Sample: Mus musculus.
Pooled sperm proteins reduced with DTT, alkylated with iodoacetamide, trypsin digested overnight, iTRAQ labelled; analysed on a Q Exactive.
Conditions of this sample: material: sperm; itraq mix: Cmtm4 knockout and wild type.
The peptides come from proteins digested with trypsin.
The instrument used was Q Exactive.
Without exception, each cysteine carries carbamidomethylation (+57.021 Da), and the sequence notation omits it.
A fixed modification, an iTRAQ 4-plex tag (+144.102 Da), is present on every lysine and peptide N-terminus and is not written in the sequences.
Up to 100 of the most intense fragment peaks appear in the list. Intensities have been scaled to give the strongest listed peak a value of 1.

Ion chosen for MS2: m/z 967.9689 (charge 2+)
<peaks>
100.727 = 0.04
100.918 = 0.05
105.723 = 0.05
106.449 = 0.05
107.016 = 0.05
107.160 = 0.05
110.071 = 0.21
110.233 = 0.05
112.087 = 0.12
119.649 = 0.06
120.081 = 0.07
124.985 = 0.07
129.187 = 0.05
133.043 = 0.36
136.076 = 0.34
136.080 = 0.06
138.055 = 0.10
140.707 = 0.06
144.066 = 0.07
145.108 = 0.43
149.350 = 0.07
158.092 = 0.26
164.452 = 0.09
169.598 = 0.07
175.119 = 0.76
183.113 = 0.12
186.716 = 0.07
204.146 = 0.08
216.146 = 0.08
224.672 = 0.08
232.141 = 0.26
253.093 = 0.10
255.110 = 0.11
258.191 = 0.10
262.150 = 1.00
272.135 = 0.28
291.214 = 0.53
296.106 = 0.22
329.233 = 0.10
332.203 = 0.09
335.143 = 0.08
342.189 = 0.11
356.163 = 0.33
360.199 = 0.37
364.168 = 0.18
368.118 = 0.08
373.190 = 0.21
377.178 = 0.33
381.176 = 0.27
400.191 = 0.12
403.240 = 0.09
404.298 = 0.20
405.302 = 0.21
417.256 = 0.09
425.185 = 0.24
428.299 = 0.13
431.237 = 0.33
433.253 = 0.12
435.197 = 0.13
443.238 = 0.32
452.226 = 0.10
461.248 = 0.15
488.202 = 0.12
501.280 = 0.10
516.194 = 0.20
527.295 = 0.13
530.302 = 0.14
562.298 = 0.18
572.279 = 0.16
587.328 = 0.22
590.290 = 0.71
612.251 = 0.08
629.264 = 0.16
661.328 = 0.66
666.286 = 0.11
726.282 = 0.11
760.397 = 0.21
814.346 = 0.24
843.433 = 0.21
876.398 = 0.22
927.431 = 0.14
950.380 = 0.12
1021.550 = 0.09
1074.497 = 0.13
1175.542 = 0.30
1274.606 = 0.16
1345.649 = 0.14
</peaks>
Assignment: SQTEAVTFLANHDDSR (99%)
Calculated mass: 1933.9252 Da
Intensity explained: 52%
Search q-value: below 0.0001
Precursor neutral mass: 1933.923 Da
Order not shown by the fragments: A10-N11, H12-D13
Fragment assignments:
262.150  y2
175.119  y1
590.290  b4
661.328  b5
145.108  whole tag
360.199  b2
377.178  y3
443.238  b3-18
1175.542  y10
232.141  b1
158.092  y1-17
814.346  y7
110.071  H immonium
843.433  b7-18
760.397  b6
562.298  a4
1274.606  y11
629.264  y5
572.279  b4-18
461.248  b3
1345.649  y12
927.431  y8
1074.497  y9
112.087  R-17 immonium
433.253  a3
726.282  y6-17
342.189  b2-18
253.093  int. HD
332.203  a2
204.146  a1
368.118  int. HDD
120.081  F immonium